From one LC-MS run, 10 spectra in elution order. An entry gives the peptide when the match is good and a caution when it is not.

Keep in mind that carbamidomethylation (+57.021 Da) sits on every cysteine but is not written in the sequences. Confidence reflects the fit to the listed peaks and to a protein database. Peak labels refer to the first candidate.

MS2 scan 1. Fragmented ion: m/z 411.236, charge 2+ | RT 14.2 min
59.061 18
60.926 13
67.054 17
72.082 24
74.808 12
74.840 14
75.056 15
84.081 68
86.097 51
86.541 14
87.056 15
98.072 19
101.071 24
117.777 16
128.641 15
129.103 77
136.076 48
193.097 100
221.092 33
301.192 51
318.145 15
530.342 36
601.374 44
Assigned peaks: 530.342 y5; 601.374 y6 +A; 301.192 y6^2; 221.092 b2 +GY; 193.097 a2; 84.081 imm. K-NH3; 86.097 imm. L/I; 136.076 imm. Y
Assignment: GYAGGIKR
Posterior probability: 35%
Competing matches: none

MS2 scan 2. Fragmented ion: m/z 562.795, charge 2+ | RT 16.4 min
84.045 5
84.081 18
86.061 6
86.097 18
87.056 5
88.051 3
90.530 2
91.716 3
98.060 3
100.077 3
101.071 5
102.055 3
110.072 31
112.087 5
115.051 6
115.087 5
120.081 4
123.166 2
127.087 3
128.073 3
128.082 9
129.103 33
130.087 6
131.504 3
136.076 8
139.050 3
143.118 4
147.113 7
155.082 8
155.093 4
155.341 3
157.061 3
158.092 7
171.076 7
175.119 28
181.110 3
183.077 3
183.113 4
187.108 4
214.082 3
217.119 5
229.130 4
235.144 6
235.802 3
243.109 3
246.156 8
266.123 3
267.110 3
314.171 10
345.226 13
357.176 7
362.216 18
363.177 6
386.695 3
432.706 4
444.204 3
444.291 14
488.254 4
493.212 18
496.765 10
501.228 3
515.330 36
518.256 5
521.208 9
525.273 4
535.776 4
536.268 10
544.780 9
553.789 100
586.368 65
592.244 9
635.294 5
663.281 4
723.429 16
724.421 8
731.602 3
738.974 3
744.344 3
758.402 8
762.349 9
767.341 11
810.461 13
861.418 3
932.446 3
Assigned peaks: none made
Assignment: not identified

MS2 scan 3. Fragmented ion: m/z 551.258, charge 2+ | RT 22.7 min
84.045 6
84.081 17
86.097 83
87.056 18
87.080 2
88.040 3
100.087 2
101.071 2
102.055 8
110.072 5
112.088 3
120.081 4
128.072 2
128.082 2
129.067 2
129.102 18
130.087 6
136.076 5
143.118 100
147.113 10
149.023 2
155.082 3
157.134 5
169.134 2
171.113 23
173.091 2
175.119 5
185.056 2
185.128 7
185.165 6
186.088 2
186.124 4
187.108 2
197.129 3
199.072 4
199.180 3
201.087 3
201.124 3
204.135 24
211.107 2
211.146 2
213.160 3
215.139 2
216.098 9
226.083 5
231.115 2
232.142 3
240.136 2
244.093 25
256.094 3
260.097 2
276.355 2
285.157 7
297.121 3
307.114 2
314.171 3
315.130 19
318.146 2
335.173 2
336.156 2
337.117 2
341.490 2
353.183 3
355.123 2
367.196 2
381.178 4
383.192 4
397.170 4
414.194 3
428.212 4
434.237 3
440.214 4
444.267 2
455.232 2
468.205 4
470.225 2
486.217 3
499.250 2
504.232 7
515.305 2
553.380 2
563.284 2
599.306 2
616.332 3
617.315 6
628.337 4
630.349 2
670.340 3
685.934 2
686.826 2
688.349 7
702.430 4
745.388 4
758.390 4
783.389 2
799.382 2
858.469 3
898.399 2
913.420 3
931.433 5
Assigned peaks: none made
Assignment: none found

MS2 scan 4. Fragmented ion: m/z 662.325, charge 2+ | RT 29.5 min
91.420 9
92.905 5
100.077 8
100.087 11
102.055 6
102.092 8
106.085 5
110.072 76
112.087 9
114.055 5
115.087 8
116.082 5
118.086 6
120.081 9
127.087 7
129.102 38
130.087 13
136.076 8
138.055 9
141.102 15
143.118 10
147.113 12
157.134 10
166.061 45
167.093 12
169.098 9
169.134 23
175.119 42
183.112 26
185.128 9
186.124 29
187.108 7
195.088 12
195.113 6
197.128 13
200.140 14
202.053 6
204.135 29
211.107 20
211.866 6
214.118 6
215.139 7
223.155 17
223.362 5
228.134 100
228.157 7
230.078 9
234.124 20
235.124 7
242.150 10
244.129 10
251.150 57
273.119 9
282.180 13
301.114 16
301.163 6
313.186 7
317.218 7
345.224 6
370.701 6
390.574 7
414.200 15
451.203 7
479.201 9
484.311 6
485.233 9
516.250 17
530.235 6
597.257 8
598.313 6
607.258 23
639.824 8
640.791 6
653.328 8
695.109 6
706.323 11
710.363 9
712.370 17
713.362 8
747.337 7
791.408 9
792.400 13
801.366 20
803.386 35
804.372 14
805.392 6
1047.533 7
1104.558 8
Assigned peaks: none made
Assignment: not identified

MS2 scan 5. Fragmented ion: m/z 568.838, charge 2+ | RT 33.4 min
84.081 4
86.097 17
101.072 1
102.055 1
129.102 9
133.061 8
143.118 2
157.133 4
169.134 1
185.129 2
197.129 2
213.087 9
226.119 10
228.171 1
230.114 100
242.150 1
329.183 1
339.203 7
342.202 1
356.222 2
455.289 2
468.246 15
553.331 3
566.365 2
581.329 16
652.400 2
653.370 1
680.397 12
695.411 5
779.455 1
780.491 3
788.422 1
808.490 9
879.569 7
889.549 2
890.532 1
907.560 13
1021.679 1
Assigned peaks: none made
Assignment: unidentified

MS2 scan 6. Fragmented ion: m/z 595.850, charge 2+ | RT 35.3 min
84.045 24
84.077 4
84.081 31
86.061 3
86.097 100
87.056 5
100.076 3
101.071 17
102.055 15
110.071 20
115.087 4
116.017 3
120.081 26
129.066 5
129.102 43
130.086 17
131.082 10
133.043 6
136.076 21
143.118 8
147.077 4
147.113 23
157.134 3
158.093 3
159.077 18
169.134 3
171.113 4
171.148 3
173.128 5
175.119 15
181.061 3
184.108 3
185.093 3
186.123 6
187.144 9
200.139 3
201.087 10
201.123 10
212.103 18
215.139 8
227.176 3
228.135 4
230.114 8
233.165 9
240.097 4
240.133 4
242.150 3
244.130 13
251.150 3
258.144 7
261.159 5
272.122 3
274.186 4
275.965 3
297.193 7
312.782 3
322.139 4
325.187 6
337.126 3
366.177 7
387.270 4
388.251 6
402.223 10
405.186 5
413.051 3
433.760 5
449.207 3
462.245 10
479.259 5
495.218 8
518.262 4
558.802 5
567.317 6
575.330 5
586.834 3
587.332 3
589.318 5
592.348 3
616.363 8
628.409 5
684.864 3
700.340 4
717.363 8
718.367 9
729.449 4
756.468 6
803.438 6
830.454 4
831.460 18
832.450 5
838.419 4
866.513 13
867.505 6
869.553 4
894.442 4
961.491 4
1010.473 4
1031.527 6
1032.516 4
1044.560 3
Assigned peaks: 175.119 y1 +R; 274.186 y2 +V; 387.270 y3 +I; 628.409 y5 +QI; 756.468 y6 +Q; 869.553 y7 +L; 322.139 b3 +YGT; 158.093 y1-NH3; 587.332 parent-NH3^2; 84.045 imm. Q-NH3; 86.097 imm. L/I; 101.071 imm. Q; 136.076 imm. Y
Assignment: YGTLQQIIVR
Posterior probability: 70%
Competing matches: none

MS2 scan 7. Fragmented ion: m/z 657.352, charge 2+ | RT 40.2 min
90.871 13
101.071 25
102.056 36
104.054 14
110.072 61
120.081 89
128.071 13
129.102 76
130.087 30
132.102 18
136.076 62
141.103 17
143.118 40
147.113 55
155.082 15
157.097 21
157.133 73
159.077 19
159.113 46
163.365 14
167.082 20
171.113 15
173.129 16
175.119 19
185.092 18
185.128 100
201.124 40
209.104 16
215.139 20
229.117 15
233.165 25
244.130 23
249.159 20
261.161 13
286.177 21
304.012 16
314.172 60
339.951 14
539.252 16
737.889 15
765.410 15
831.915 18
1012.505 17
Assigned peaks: none made
Assignment: unassigned

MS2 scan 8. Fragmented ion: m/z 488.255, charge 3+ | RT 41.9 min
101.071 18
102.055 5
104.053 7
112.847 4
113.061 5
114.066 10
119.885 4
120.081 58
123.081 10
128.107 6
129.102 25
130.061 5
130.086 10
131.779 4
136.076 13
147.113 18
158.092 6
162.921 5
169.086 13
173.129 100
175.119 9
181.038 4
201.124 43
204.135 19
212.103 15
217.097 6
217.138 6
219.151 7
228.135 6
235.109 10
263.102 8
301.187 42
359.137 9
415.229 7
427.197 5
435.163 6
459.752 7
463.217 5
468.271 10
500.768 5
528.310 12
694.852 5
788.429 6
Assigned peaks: none made
Assignment: unidentified

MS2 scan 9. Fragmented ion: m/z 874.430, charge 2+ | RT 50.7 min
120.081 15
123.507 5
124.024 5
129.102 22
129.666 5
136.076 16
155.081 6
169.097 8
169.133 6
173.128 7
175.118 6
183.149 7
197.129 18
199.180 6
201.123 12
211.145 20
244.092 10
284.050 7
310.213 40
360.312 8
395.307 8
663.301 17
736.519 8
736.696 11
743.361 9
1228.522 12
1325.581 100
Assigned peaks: 175.118 y1 +R; 1228.522 y11; 1325.581 y12 +P; 663.301 y12^2; 211.145 b2 +IP; 310.213 b3 +V; 183.149 a2; 155.081 internal-PG; 169.133 internal-PV-CO; 197.129 internal-PV; 120.081 imm. F
Assignment: IPVIPGFNDSFEDAAR
Posterior probability: 75%
Competing matches: none

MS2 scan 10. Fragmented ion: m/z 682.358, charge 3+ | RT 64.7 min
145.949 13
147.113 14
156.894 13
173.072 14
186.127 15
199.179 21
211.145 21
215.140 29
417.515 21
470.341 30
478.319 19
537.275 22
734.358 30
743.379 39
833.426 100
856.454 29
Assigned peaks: 147.113 y1 +K; 734.358 y6; 833.426 y7 +V; 211.145 b2 +LP; 743.379 b7; 856.454 b8 +I
Assignment: LPISM[Oxidation]GQIDQIVDEIETK
Posterior probability: 90%
Competing matches: none
Modifications: oxidation on M5
Molecular formula: C88H149N21O32S
Share of listed intensity explained: 54%
Backbone bonds with an ion: 6 of 17
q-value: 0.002
Residues the ladder does not order: L1-P2, I3-Q7, D9-I11, D13-T17

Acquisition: Species in the dataset: Anaerostipes caccae and Pseudoramibacter alactolyticus. Peptides were generated by digestion with trypsin. Instrument = Q Exactive; fragmentation = HCD.